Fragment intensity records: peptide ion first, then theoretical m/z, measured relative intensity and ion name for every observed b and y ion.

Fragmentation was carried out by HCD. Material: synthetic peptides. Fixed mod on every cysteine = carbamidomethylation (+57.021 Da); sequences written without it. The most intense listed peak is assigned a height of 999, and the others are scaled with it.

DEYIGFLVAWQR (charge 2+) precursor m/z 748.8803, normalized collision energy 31
{175.119, 140} y1;
{245.077, 529} b2;
{303.178, 80} y2;
{408.140, 420} b3;
{489.257, 140} y3;
{521.224, 30} b4;
{560.294, 260} y4;
{578.246, 20} b5;
{659.362, 280} y5;
{725.314, 60} b6;
{772.446, 260} y6;
{919.515, 210} y7;
{976.536, 999} y8;
{1089.620, 230} y9;
{1252.684, 50} y10

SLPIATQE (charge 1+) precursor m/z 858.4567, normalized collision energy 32
{201.123, 130} b2;
{276.119, 360} y2;
{298.176, 460} b3;
{377.167, 280} y3;
{411.260, 130} b4;
{448.204, 180} y4;
{482.297, 110} b5;
{583.345, 60} b6;
{658.341, 999} y6

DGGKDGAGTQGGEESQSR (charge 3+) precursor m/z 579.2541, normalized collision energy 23
{173.056, 40} b2;
{175.119, 30} y1;
{262.151, 120} y2;
{303.646, 20} y5^2+;
{329.643, 20} b8^2+;
{358.172, 30} b4;
{368.167, 40} y6^2+;
{380.167, 150} b9^2+;
{390.210, 100} y3;
{396.678, 70} y7^2+;
{425.188, 200} y8^2+;
{444.196, 200} b10^2+;
{472.707, 230} b11^2+;
{473.199, 120} b5;
{477.242, 360} y4;
{489.218, 260} y9^2+;
{501.218, 90} b12^2+;
{530.221, 40} b6;
{539.742, 70} y10^2+;
{565.739, 200} b13^2+;
{568.252, 140} y11^2+;
{601.258, 120} b7;
{606.284, 450} y5;
{630.260, 110} b14^2+;
{658.279, 160} b8;
{673.776, 30} b15^2+;
{735.327, 190} y6;
{737.806, 30} b16^2+;
{759.327, 260} b9;
{782.353, 40} y16^2+;
{792.348, 350} y7;
{849.370, 999} y8;
{887.385, 180} b10;
{944.407, 60} b11;
{977.428, 90} y9;
{1001.428, 30} b12;
{1130.471, 20} b13

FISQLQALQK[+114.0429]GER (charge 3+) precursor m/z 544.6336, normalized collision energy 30
{175.119, 200} y1;
{261.160, 549} b2;
{302.164, 40} y4^2+;
{304.162, 70} y2;
{348.192, 70} b3;
{361.183, 669} y3;
{366.193, 50} y5^2+;
{422.735, 100} y6^2+;
{458.254, 130} y7^2+;
{476.250, 110} b4;
{522.283, 140} y8^2+;
{578.825, 470} y9^2+;
{589.334, 80} b5;
{603.321, 679} y4;
{642.855, 60} y10^2+;
{686.371, 829} y11^2+;
{717.393, 50} b6;
{731.379, 909} y5;
{742.913, 80} y12^2+;
{788.430, 100} b7;
{844.464, 649} y6;
{901.514, 10} b8;
{915.501, 999} y7;
{1043.559, 589} y8;
{1156.643, 350} y9

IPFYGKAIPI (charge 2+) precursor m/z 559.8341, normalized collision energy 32
{132.102, 30} y1;
{211.144, 100} b2;
{229.155, 999} y2;
{342.239, 30} y3;
{358.213, 30} b3;
{389.218, 10} b7^2+;
{494.287, 20} b9^2+;
{503.292, 260} y9^2+;
{598.392, 50} y6;
{706.392, 40} b6;
{761.456, 100} y7;
{777.429, 470} b7;
{890.513, 130} b8;
{908.524, 80} y8;
{1005.577, 30} y9

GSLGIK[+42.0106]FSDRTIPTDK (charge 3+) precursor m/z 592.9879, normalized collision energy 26
{145.061, 30} b2;
{147.113, 20} y1;
{258.145, 10} b3;
{262.140, 10} y2;
{315.166, 40} b4;
{428.250, 10} b5;
{460.240, 110} y4;
{473.254, 20} y8^2+;
{516.770, 30} y9^2+;
{590.304, 110} y10^2+;
{675.357, 410} y11^2+;
{731.899, 200} y12^2+;
{760.409, 999} y13^2+;
{816.951, 140} y14^2+;
{830.473, 10} y7;
{1179.600, 10} y10

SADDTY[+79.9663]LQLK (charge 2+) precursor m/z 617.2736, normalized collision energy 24
{147.113, 140} y1;
{159.076, 619} b2;
{260.197, 160} y2;
{274.103, 320} b3;
{388.255, 80} y3;
{389.130, 140} b4;
{423.212, 60} y6^2+;
{480.726, 60} y7^2+;
{490.178, 110} b5;
{501.340, 190} y4;
{538.239, 420} y8^2+;
{573.758, 160} y9^2+;
{733.208, 30} b6;
{744.369, 400} y5;
{845.417, 450} y6;
{960.444, 509} y7;
{974.350, 50} b8;
{1075.471, 999} y8;
{1087.434, 30} b9;
{1146.508, 10} y9

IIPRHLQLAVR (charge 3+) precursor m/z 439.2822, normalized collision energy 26
{227.175, 50} b2;
{345.224, 10} y3;
{458.309, 30} y4;
{545.336, 999} y9^2+;
{586.367, 20} y5;
{601.878, 40} y10^2+;
{617.388, 10} b5

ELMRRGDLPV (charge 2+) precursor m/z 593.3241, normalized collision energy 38
{215.139, 559} y2;
{243.134, 30} b2;
{328.223, 20} y3;
{343.692, 20} b5^2+;
{372.203, 20} b6^2+;
{429.716, 999} b7^2+;
{472.261, 30} y8^2+;
{486.258, 50} b8^2+;
{528.803, 70} y9^2+;
{530.276, 10} b4;
{534.785, 60} b9^2+;
{656.373, 20} y6;
{686.377, 10} b5;
{743.398, 20} b6;
{858.425, 20} b7

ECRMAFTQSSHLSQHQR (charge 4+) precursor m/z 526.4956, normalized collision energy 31
{175.119, 70} y1;
{289.115, 20} b4^2+;
{302.495, 20} y7^3+;
{303.178, 110} y2;
{324.633, 50} b5^2+;
{328.167, 40} y5^2+;
{331.506, 10} y8^3+;
{360.516, 30} y9^3+;
{384.709, 60} y6^2+;
{403.202, 20} y10^3+;
{436.885, 130} y11^3+;
{440.236, 130} y3;
{446.182, 80} b3;
{448.691, 30} b7^2+;
{453.239, 220} y7^2+;
{485.908, 30} y12^3+;
{496.755, 210} y8^2+;
{540.271, 819} y9^2+;
{568.295, 180} y4;
{577.222, 50} b4;
{604.300, 400} y10^2+;
{605.301, 150} y15^3+;
{648.259, 360} b5;
{654.824, 709} y11^2+;
{655.327, 999} y5;
{658.644, 70} y16^3+;
{728.358, 240} y12^2+;
{763.877, 70} y13^2+;
{768.411, 190} y6;
{795.328, 250} b6;
{896.375, 70} b7;
{905.470, 60} y7;
{992.502, 20} y8;
{1079.534, 50} y9

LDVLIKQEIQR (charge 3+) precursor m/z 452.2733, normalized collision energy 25
{175.119, 30} y1;
{229.118, 290} b2;
{303.178, 40} y2;
{328.187, 170} b3;
{401.233, 220} y6^2+;
{416.262, 50} y3;
{441.271, 40} b4;
{457.775, 350} y7^2+;
{514.317, 500} y8^2+;
{545.304, 80} y4;
{563.851, 999} y9^2+;
{621.364, 869} y10^2+;
{673.363, 210} y5;
{801.458, 160} y6;
{914.542, 60} y7